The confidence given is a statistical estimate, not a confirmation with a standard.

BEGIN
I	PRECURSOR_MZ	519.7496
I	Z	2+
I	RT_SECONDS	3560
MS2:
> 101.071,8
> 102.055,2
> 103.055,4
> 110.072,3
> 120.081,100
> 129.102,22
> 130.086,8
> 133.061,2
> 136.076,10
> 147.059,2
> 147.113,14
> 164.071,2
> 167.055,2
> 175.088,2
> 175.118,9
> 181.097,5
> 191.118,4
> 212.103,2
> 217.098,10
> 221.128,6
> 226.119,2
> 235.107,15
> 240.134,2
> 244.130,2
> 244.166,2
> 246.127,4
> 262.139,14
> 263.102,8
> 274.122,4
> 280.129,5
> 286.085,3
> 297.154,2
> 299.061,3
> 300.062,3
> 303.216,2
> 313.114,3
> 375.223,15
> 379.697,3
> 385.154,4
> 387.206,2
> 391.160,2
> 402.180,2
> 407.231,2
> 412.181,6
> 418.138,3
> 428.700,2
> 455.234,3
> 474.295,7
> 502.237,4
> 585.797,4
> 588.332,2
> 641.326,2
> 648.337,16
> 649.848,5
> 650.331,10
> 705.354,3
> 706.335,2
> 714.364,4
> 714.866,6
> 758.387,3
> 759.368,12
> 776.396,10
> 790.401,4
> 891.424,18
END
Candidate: FDQC[+71.0371]VLDK
Assignment confidence: good, 90%
Not ruled out: nothing close
Mods: propionamide on C4 | Theoretical neutral mass: 1037.4852 Da | Mass error: -0.5 ppm | Share of listed intensity explained: 65% | Bonds covered: 7 of 7 | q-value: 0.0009 | From protein: NADH dehydrogenase [ubiquinone] 1 alpha subcomplex subunit 8 (Ndufa8, Q9DCJ5) | Protein positions: 107-114 | Taxon: Mus musculus | Observed mass: 1037.485 Da | Order taken from the database: none
Marked peaks:
mz,ion
101.071,imm. Q
120.081,imm. F
129.102,y1-H2O
130.086,y1-NH3
147.113,y1
235.107,a2
244.130,y2-H2O
246.127,C[+71.0371]V-CO internal
262.139,y2
263.102,b2
274.122,C[+71.0371]V internal
375.223,y3
379.697,y6-H2O 2+
387.206,C[+71.0371]VL internal
391.160,b3
402.180,QC[+71.0371]V internal
418.138,DQC[+71.0371] internal
474.295,y4
648.337,y5
758.387,y6-H2O
759.368,y6-NH3
776.396,y6
891.424,y7

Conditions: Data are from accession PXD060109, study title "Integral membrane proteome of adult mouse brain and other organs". Sample species: Mus musculus. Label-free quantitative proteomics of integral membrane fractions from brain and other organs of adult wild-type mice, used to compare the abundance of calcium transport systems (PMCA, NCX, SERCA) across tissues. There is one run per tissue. The sample: genotype: wild type; material: heart; extract: integral membrane fraction (carbonate-extracted); time: adult. The digesting enzyme was trypsin.